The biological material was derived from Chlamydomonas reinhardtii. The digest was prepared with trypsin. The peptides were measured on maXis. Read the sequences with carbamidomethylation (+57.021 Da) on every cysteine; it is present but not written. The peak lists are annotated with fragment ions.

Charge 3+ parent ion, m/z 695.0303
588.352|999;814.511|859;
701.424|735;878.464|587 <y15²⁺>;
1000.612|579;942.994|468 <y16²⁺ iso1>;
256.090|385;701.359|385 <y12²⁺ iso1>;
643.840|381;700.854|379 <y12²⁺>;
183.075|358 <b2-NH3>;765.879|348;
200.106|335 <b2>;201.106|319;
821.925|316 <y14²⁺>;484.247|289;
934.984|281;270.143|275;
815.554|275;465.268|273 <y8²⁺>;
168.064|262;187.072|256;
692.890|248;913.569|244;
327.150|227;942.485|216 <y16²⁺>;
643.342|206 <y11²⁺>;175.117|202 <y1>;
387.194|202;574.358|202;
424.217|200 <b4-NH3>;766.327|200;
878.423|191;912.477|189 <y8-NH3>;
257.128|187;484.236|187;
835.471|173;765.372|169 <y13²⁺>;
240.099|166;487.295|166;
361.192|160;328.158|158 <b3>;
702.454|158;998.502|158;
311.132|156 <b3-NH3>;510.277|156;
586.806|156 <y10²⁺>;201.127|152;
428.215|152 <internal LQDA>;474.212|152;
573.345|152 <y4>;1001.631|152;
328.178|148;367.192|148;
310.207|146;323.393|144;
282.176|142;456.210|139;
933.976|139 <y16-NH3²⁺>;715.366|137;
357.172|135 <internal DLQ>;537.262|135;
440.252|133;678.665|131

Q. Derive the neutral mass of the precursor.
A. 2082.069 Da; that is (m/z − 1.00728) times 3.

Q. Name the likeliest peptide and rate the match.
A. AQQLLEDLQDAAVDLERR
Confidence: 99%
Runners-up: none
Likely co-fragmented peptide: ADSLSVLLTQAIR, 2+, precursor 693.90. Ions: 187.072 = b2, 487.295 = y4, 701.424 = y6, 814.511 = y7, 1000.612 = y9